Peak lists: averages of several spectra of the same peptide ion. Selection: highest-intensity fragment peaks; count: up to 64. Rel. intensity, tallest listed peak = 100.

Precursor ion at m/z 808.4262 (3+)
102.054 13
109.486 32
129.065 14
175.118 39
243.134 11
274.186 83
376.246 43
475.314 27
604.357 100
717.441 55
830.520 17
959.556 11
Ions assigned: immonium E (102.054) | y1 (175.118) | EI internal (243.134) | y2 (274.186) | b1 (376.246) | b2 (475.314) | b3 (604.357) | b4 (717.441) | b5 (830.520) | b6 (959.556)
Plausible peptides:
  (+304.21)-AVEILEQLVETGSETMDVR	probable, 90%
PTMs: an iTRAQ 8-plex tag on the N-terminus
Chemical formula: C96[13C]7H175N26[15N]O37S
Source protein: T-complex protein 1 subunit theta (CCT8, Q94K05)
Organism: Arabidopsis thaliana
Order not shown by the fragments: Q7-D17

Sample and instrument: Sample from Arabidopsis thaliana. Fragmentation was done with HCD.